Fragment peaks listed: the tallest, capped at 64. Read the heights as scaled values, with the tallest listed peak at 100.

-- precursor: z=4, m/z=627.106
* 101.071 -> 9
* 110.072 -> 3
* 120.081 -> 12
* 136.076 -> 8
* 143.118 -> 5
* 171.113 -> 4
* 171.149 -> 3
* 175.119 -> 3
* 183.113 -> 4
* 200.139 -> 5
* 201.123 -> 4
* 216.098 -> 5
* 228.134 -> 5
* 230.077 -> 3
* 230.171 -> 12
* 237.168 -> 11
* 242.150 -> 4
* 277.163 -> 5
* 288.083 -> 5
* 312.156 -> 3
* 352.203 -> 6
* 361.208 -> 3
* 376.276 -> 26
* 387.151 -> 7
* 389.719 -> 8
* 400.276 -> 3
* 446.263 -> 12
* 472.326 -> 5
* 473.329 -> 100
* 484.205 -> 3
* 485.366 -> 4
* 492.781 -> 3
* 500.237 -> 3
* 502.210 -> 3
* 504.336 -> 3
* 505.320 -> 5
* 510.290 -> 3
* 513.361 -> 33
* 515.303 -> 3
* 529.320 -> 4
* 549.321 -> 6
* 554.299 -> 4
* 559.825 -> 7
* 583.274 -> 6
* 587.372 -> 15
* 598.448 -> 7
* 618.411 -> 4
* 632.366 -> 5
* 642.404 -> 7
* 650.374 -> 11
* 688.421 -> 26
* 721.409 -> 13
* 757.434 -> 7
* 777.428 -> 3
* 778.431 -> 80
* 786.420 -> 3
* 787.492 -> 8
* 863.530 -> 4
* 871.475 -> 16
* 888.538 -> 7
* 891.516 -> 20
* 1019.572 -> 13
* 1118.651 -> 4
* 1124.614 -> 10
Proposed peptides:
- [TMT6plex]-FTATAGIQVVGDDLTVTNPK[TMT6plex] | 99%
Modified residues: a TMT 6/10/11-plex tag on the N-terminus and a TMT 6/10/11-plex tag on K20
Chemical formula: C106[13C]8H187N25[15N]2O35
Theoretical neutral mass: 2504.3892 Da
Backbone bonds with an ion: 13 of 19
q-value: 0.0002
Identified fragments:
376.276 y1
473.329 y2
237.168 y2^2+
587.372 y3
688.421 y4
787.492 y5
888.538 y6
549.321 b3
650.374 b4
721.409 b5
778.431 b6
891.516 b7
1019.572 b8
1118.651 b9
632.366 b4-H2O
143.118 GI-CO internal
171.113 GI internal
183.113 TV-H2O internal
200.139 QV-CO internal
201.123 TV internal
216.098 TN internal
228.134 QV internal
242.150 IQ internal
288.083 GDD internal
387.151 VGDD internal
101.071 Imm-Q
120.081 Imm-F
230.171 whole tag

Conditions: The biological material was derived from Rattus norvegicus. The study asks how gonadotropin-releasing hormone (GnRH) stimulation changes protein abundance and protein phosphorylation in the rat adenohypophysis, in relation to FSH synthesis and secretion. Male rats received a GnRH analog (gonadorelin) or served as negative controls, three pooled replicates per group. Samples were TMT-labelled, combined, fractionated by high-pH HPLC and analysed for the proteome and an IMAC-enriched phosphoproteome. Experimental condition: material: adenohypophysis; multiplexed conditions: negative control and GnRH (gonadorelin) treated. Peptides were produced with trypsin as the protease. The instrument was Q Exactive HF, and the fragmentation method was HCD.